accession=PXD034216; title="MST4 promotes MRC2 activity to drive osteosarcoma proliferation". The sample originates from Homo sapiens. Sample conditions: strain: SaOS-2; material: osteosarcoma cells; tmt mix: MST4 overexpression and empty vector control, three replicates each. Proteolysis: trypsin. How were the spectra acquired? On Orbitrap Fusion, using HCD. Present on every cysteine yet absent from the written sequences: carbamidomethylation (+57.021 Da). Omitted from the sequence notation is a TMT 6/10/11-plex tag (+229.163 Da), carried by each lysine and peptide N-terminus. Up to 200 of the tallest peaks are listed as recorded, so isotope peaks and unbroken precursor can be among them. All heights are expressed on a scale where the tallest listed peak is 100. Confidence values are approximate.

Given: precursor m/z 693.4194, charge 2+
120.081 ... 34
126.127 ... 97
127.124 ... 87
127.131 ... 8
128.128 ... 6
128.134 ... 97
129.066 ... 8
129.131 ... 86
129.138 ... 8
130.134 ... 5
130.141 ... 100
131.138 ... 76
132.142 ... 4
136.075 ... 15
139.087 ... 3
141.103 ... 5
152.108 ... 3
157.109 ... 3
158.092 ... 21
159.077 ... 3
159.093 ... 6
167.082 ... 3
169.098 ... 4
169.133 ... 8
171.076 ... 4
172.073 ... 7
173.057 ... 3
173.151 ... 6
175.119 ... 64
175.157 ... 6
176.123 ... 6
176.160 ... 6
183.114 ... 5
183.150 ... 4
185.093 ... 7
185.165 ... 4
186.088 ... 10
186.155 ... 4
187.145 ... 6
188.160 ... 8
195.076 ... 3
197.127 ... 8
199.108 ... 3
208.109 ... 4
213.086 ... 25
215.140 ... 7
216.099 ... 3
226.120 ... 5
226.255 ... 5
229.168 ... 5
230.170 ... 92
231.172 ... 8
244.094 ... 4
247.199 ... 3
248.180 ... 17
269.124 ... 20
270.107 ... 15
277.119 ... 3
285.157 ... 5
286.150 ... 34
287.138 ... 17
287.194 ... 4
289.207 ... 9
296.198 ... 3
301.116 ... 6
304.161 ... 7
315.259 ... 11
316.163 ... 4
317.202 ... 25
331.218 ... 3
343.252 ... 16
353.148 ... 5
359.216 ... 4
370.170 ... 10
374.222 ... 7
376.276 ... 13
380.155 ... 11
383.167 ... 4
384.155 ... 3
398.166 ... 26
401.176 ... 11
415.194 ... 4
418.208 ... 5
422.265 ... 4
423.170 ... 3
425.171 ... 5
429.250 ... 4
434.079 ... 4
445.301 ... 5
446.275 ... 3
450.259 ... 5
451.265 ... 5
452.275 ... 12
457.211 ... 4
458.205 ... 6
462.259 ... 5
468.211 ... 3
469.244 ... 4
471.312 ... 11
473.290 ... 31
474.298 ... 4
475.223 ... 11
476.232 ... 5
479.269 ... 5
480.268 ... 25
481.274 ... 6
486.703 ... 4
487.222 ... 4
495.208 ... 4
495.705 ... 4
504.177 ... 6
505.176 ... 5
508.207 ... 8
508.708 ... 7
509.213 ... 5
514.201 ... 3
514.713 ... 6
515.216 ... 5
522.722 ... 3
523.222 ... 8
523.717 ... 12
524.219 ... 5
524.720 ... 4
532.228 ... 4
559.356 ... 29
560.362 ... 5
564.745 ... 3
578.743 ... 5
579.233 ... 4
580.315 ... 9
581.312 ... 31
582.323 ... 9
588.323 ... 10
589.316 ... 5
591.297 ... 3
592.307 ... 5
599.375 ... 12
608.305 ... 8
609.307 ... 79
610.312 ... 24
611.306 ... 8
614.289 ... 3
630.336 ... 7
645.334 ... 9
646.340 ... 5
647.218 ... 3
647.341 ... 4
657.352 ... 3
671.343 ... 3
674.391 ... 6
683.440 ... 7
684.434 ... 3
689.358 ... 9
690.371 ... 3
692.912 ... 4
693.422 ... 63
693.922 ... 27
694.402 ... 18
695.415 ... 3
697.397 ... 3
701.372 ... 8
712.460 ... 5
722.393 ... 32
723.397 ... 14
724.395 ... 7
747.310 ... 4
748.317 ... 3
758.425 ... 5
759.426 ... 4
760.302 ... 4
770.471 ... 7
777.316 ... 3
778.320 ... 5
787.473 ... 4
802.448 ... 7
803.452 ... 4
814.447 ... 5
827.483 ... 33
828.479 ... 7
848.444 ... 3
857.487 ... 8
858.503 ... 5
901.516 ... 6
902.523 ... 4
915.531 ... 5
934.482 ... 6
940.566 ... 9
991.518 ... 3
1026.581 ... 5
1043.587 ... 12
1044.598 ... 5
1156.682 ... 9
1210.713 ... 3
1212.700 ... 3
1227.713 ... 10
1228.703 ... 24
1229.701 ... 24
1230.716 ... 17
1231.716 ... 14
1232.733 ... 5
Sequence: LQQLDILGTR
Match confidence: 99%
PTMs: only the fixed ones
Formula: C58[13C]4H109N16[15N]O18
Calculated mass: 1384.8241 Da
Precursor mass error: +0.1 ppm
Cleavages seen: 7 of 9
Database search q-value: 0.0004
Source protein: F-box/LRR-repeat protein 4 (FBXL4, Q9UKA2)
Location: 561-570
Observed mass: 1384.824 Da
Fragment matches:
126.13 reporter
127.12 reporter
127.13 reporter
128.13 reporter
128.13 reporter
129.13 reporter
129.14 reporter
130.13 reporter
130.14 reporter
131.14 reporter
132.14 reporter iso1
157.11 y1-H2O
158.09 y1-NH3
159.09 y1-NH3 iso1
175.12 y1
176.12 y1 iso1
230.17 cleaved tag
231.17 cleaved tag iso1
315.26 a1
316.16 y3-NH3
343.25 b1
429.25 y4-NH3
446.28 y4
471.31 b2
559.36 y5
560.36 y5 iso1
599.38 b3
657.35 y6-NH3
674.39 y6
693.42 prec++
693.92 prec++ iso1
712.46 b4
787.47 y7
827.48 b5
828.48 b5 iso1
915.53 y8
940.57 b6
1043.59 y9
1044.60 y9 iso1